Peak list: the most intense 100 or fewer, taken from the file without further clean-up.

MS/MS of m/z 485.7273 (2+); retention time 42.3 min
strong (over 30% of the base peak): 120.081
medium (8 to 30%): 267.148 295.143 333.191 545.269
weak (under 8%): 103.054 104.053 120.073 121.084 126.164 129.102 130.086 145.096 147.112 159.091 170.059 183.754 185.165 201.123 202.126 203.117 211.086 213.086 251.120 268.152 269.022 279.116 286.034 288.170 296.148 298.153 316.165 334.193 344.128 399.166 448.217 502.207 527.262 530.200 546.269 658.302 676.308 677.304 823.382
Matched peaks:
147.112,y_1+
333.191,y_2+
448.217,y_3+
545.269,y_4+
676.308,y_5+
823.382,y_6+
295.143,b_2+
129.102,y_1-H2O+
130.086,y_1-NH3+
316.165,y_2-NH3+
527.262,y_4-H2O+
658.302,y_5-H2O+
267.148,a_2+
213.086,int(PD)
251.120,int(FM-CO)
279.116,int(FM)
344.128,int(MPD)
399.166,int(PDW)
104.053,imm(M)
120.081,imm(F)
159.091,imm(W)
121.084,imm(F) 13C
268.152,a_2+ 13C
296.148,b_2+ 13C
334.193,y_2+ 13C
546.269,y_4+ 13C
Candidate: FFMPDWK
ID confidence: 99%
PTMs: none; Calculated mass: 969.4419 Da; Precursor mass error: -1.9 ppm; Cleavages seen: 6 of 6; Observed mass: 969.440 Da

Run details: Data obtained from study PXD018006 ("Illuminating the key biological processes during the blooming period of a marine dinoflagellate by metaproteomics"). The analysed material came from Prorocentrum donghaiense. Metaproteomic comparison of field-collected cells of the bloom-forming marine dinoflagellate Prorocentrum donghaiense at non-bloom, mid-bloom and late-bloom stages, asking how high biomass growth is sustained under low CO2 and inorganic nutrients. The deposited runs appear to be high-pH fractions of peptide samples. Conditions of this sample: material: cells (field phytoplankton); setting: coastal sea, dinoflagellate bloom area; extract: tryptic peptides, high-pH reversed-phase fraction. Proteolysis was carried out with trypsin. Spectra were acquired by HCD fragmentation; the instrument was Q Exactive HF.